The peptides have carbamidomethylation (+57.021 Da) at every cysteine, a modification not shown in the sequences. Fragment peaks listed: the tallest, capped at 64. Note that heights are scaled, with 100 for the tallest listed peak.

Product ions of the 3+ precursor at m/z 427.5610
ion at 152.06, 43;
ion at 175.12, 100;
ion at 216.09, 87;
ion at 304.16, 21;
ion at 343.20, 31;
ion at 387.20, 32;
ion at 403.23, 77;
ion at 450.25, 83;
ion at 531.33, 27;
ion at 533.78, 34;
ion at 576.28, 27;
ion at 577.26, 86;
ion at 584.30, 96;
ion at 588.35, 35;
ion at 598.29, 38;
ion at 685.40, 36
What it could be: {"ITVRHPSGEER": 0.99}
Chemical formula: C53H89N19O18 | Calculated monoisotopic mass: 1279.6633 Da | Explained intensity: 39% | Bonds covered: 5 of 10 | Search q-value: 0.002 | From protein: Sarcosine oxidase, alpha subunit family (SPO1746, Q5LSM1) | Precursor neutral mass: 1279.661 Da | Stretches of unproven order: V3-P6, S7-E9
Fragment assignments: y1 (175.12), y2 (304.16), y9^2+ (533.78), y5 (577.26), y10^2+ (584.30)

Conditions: Organisms in this study: Alteromonas macleodii and Ruegeria pomeroyi DSS-3. Conditions of this sample: strain: DSS-3; material: cells; medium: acetate. Digestion protease: trypsin. Instrument for these spectra: Orbitrap Fusion.